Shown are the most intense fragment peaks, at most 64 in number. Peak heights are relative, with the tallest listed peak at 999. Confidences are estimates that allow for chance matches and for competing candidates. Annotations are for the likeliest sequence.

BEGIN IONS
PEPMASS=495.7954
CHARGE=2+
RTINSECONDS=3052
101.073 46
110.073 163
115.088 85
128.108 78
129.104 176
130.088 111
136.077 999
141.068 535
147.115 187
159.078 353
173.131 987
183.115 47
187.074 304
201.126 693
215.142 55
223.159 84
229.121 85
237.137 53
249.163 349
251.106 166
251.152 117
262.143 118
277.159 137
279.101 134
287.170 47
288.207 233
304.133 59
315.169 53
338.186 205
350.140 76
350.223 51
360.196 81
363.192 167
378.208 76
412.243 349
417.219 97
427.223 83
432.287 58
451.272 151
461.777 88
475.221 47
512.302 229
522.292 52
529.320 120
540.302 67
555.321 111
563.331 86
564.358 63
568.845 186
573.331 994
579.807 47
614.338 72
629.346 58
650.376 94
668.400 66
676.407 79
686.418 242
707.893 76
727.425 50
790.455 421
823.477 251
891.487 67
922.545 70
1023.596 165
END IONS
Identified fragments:
y1 147.12
y4 432.29
y5 563.33
y6 676.41
y7 790.46
b2 201.13
b3 315.17
y1-H2O 129.10
y1-NH3 130.09
b2-H2O 183.12
a2 173.13
a3 287.17
int LMTA 417.22
Candidate peptides:
- TVNLMTALK | 0.90
Chemical formula: C43H79N11O13S | Precursor error: +18.4 ppm | Intensity explained: 26% | Cleavages seen: 5 of 8 | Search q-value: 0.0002 | Measured neutral mass: 989.576 Da | Order taken from the database: T1-V2, T6-L8
Likely co-fragmented peptide: ADYITVHIPLTDK/3 at m/z 495.94, with b2 187.07, y2 262.14, b3 350.14, y3 363.19, y5 573.33, y6 686.42, y7 823.48, y8 922.55, y9 1023.60

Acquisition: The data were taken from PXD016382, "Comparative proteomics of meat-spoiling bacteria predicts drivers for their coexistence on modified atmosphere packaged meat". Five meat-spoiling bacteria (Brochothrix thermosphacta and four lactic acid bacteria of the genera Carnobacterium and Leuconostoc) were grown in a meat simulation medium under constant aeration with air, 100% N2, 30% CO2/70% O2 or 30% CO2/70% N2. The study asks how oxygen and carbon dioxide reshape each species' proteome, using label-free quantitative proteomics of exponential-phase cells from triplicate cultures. The sample: material: bacterial cells; medium: meat simulation medium; time: exponential growth phase. Protease: trypsin. Recorded with HCD fragmentation (instrument: Q Exactive HF-X).